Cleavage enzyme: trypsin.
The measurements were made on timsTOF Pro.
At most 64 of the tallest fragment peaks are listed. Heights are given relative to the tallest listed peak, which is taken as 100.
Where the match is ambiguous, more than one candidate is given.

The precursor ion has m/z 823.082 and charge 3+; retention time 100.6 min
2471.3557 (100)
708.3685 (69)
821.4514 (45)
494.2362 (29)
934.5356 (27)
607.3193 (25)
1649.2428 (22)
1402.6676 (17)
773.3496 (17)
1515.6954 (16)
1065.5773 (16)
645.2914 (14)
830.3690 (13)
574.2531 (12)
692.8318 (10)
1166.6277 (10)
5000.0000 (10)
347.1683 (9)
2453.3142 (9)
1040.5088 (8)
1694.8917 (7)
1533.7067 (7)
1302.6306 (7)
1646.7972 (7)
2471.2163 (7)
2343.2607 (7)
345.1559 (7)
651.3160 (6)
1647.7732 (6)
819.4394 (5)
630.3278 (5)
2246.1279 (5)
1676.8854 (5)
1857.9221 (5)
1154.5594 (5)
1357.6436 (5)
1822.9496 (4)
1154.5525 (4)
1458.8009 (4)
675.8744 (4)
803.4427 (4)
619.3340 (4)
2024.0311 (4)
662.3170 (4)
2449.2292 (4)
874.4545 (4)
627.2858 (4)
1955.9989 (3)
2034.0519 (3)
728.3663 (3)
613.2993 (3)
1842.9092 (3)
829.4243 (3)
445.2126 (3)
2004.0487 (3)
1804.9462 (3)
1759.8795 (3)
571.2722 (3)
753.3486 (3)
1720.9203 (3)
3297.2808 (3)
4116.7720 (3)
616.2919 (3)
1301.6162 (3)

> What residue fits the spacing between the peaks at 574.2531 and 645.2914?
gap=71.0383; residue=alanine (A); residue mass=71.0371

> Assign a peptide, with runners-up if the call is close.
AMLEEAQGPINFTMLLTLFGDR (confident, 99%)

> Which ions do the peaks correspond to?
y3 at 347.1683 | y4 at 494.2362 | y5 at 607.3193 | y6 at 708.3685 | y7 at 821.4514 | y8 at 934.5356 | y9 at 1065.5773 | y10 at 1166.6277 | y14 2+ at 819.4394 | y15 at 1694.8917 | y16 at 1822.9496 | b4 at 445.2126 | b5 at 574.2531 | b6 at 645.2914 | b7 at 773.3496 | b8 at 830.3690 | b10 at 1040.5088 | b11 at 1154.5525 | b12 at 1301.6162 | b13 at 1402.6676 | b14 at 1533.7067 | b15 at 1646.7972 | b16 at 1759.8795 | y7-H2O at 803.4427 | y15-H2O at 1676.8854 | y16-H2O at 1804.9462 | b6-H2O at 627.2858 | b14-H2O at 1515.6954 | b17-H2O at 1842.9092 | b18-H2O at 1955.9989

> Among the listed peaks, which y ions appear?
y3, y4, y5, y6, y7, y8, y9, y10, y14, y15 and y16.

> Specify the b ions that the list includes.
b4, b5, b6, b7, b8, b10, b11, b12, b13, b14, b15 and b16.

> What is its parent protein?
EF-hand domain-containing protein (EDS130_LOCUS22332, A0A814ZXR8, Adineta ricciae), residues 67 to 88; the same sequence is also encoded elsewhere (other genes: 1).